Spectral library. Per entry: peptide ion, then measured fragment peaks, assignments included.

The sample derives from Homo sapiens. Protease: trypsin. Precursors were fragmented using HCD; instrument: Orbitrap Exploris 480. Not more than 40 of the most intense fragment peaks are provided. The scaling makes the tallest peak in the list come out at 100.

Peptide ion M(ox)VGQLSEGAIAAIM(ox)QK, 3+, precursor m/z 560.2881
120.081 88
129.102 100 y1-H2O+
130.086 34 y1-NH3+
136.076 58
147.113 59 y1+
177.103 23
201.123 15 internal LS
217.137 20
233.132 21
240.134 18 b3-CH4SO+
246.157 21
247.111 13 b2+
304.130 9 b3+
307.653 12
331.177 14
332.165 10 internal AIM(ox)
358.208 14 y3-CH4SO+
372.174 16
403.199 11 internal AAIM(ox)
409.692 16
422.207 29 y3+
432.191 10 b4+
471.294 17 y4-CH4SO+
535.292 35 y4+
542.332 15 y5-CH4SO+
545.274 15 b5+
606.329 51 y5+
613.369 34 y6-CH4SO+
677.366 66 y6+
689.356 8
790.454 15 y7+
818.375 30 b8+
857.400 13
859.403 8
871.399 16 b9-H2O+
889.410 28 b9+
1399.078 8
ID confidence: firm, 99%

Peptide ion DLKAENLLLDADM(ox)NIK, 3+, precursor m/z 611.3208
120.081 51
129.102 83 y1-H2O+
136.076 31
147.113 30 y1+
159.113 100
186.124 36
201.123 22 a2+
214.119 16
226.064 21
229.118 19 b2+
251.150 12
260.197 10 y2+
301.151 9
339.204 8 b3-H2O+
355.070 27
356.071 40
378.716 9
397.257 10
412.231 8
428.214 10 internal AENL
457.277 8 y4-CH4SO+
513.176 15
529.239 10
556.308 21
560.320 10
572.305 9 y10-H2O++
636.302 15 y5+
643.340 12 a6+
654.309 18 b6-NH3+
671.336 54 b6+
707.338 31 y6+
707.952 13
758.367 40 y7-CH4SO+
767.396 20 b7-NH3+
784.420 69 b7+
822.367 60 y7+
848.534 17
871.453 34 y8-CH4SO+
897.502 20 b8+
935.448 41 y8+
ID confidence: firm, 99%

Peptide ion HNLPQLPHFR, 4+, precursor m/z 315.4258
120.081 15 F immonium
129.102 11
147.113 8
175.119 25 y1+
196.144 12
197.128 21
202.964 23
207.088 30
226.119 24 internal PQ
235.083 27 b2-NH3+
252.109 100 b2+
278.653 59 y4++
322.188 29 y2+
347.183 49 b3-H2O+
365.192 38 b3+
390.711 19 y6-NH3++
401.287 17
430.231 18
442.219 7 y3-NH3+
447.751 7 y7++
459.246 36 y3+
532.289 6
539.273 6 y4-NH3+
556.298 89 y4+
669.384 12 y5+
780.415 9 y6-NH3+
797.442 7 y6+
1001.492 3
ID confidence: firm, 99%